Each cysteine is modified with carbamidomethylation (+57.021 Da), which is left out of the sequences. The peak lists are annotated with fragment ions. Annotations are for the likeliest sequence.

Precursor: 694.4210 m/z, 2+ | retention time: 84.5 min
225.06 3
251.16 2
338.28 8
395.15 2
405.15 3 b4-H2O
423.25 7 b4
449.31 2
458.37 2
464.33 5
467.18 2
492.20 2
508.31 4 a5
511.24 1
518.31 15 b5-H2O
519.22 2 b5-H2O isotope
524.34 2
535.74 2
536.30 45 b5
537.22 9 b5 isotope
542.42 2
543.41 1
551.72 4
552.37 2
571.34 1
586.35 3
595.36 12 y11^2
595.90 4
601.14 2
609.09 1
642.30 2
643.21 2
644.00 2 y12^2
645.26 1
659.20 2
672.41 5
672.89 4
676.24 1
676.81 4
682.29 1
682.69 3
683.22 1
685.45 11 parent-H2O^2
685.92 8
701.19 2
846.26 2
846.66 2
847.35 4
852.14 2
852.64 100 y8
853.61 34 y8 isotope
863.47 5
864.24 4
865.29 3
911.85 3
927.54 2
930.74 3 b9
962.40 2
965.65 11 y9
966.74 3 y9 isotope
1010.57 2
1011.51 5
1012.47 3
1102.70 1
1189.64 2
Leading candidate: TPSHIPIALGIIR
Est. probability: 0.99
Modifications: none
Molecular formula: C64H110N18O16
Bond coverage: 5 of 12
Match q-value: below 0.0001
Protein match: Phospholipid scramblase (AB1Y20_003080, A0AB34JD23)
Organism: Prymnesium parvum
Measured neutral mass: 1386.827 Da
Order taken from the database: S3-H4, P6-L9, G10-R13

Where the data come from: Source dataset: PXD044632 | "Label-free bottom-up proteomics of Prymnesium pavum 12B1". Organism(s): Prymnesium parvum. Sample details: strain: 12B1; material: lyophilized cell pellet; extract: tryptic peptides (urea/SDS lysate). The sample was digested using trypsin. Recorded with CID fragmentation (instrument: Orbitrap Fusion). Fragment masses are of low resolution, good to about 0.5 m/z.